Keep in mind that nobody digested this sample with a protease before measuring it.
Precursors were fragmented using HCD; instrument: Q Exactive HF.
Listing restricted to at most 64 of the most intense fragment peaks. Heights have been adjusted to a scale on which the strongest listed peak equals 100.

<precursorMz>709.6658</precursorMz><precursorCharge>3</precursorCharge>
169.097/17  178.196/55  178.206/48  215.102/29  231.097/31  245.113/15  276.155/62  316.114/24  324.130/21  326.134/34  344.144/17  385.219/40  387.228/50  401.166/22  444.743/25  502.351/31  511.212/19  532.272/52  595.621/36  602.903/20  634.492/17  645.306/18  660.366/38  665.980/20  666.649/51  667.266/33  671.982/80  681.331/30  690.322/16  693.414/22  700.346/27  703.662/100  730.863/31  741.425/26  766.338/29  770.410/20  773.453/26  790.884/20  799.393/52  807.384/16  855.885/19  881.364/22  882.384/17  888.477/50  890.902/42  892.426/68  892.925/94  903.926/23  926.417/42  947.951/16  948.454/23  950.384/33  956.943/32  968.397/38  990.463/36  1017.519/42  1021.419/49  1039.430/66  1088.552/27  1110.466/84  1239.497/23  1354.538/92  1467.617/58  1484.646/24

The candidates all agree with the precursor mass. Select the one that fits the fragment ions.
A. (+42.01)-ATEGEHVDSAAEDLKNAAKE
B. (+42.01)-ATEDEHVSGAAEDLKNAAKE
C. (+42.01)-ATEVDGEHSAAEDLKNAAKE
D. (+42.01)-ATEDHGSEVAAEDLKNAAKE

A, which is (+42.01)-ATEGEHVDSAAEDLKNAAKE. Matched b and y ions stand at 28 for A, 22 for B, 23 for C and 22 for D.

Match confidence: very high, 99%
Assigned peaks: {"215.102": "b2", "231.097": "TE internal", "276.155": "y2", "316.114": "EGE internal", "324.130": "GEH internal", "326.134": "b3-18", "344.144": "b3", "385.219": "KNAA internal", "387.228": "y7^2", "401.166": "b4", "444.743": "y8^2", "511.212": "b10-18^2", "532.272": "y5", "660.366": "y6", "667.266": "b6", "671.982": "y19^3", "681.331": "y13^2", "703.662": "parent-18^3", "730.863": "y14^2", "766.338": "b7", "773.453": "y7", "790.884": "y15-17^2", "799.393": "y15^2", "881.364": "b8", "882.384": "b17-17^2", "888.477": "y8", "890.902": "b17^2", "892.426": "y17^2", "892.925": "y17^2 M+1", "926.417": "b18^2", "950.384": "b9-18", "956.943": "y18^2", "968.397": "b9", "990.463": "b19^2", "1017.519": "y9", "1021.419": "b10-18", "1039.430": "b10", "1088.552": "y10", "1110.466": "b11", "1354.538": "b13", "1467.617": "b14"}